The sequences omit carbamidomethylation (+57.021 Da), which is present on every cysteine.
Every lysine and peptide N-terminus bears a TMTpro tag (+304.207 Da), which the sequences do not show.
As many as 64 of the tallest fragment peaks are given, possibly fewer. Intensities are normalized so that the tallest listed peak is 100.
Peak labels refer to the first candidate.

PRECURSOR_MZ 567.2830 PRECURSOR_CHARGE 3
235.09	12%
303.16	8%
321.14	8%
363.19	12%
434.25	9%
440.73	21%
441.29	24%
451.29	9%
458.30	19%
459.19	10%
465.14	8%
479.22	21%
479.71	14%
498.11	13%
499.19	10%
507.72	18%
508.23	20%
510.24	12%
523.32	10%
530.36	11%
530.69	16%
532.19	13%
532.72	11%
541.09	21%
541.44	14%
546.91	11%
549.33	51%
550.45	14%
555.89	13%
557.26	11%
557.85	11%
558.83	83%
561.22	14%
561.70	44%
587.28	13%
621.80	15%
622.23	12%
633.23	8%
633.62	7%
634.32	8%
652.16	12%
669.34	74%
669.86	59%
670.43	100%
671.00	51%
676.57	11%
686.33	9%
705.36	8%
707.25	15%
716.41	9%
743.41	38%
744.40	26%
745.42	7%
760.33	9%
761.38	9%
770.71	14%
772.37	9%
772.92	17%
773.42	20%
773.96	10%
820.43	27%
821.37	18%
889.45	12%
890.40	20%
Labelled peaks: 458.30 [y3]; 587.28 [y4]; 686.33 [y5]; 743.41 [y6]; 440.73 [y7 2+]; 633.62 [y11 2+]; 434.25 [b1]; 705.36 [b4]; 820.43 [b5]; 479.22 [b6 2+]; 507.72 [b7 2+]; 557.26 [b8 2+]; 621.80 [b9 2+]; 669.34 [y5-NH3]; 561.70 [p-H2O 3+]; 821.37 [b5 iso1]
Top hit: EEAADHGVEWPR
Confidence: 0.99
Mods: only the fixed ones | Formula: C68[13C]7H111N19[15N]2O24 | Calculated mass: 1698.8286 Da | Precursor mass error: -0.9 ppm | Bonds covered: 7 of 11 | Protein: Hydride transferase 1 (KY5_3502c, A0A291Q9P3) | Precursor neutral mass: 1698.827 Da

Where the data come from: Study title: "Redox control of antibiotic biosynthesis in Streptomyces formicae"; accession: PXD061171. Species: Streptomyces formicae. The sample: material: whole-cell biomass; medium: SFM agar; time: 5 days growth. The enzyme used for digestion was trypsin. The instrument in this experiment was Orbitrap Eclipse; ions were fragmented by CID. Expect fragment mass errors of up to 0.5 m/z.